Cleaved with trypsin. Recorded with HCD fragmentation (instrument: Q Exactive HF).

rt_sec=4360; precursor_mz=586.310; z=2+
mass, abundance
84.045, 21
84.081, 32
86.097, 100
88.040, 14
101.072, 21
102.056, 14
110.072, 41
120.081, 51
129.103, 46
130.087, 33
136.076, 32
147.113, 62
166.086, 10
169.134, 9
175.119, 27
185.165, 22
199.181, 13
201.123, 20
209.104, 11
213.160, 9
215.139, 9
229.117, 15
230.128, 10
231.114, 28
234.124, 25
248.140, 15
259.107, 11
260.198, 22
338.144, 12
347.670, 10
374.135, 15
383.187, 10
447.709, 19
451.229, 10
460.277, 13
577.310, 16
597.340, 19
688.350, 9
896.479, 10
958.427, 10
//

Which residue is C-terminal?
Lysine, K.

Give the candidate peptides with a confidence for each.
1) QFDAIHAELK [very strong, 99%]

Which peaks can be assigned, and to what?
y1 (147.113), y2 (260.198), y4 (460.277), y5 (597.340), y8 (896.479), y1-18 (129.103), y1-17 (130.087), b2-17 (259.107), b3-17 (374.135), b6-18(2+) (347.670), b7-18(2+) (383.187), b8-18(2+) (447.709), a1 (101.072), a2 (248.140), p-18(2+) (577.310), int. HA (209.104), int. HAE (338.144), int. IHAE (451.229), E-18 immonium (84.045), K-17 immonium (84.081), L/I immonium (86.097), D immonium (88.040), E immonium (102.056), H immonium (110.072), F immonium (120.081)

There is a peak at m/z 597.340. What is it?
The ion observed at m/z 597.340 is y5. It represents the last 5 residues (HAELK), charge 1+.

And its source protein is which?
HEAT repeat-containing protein 1 homolog (toe-1, Q23495, Caenorhabditis elegans), residues 428 to 437.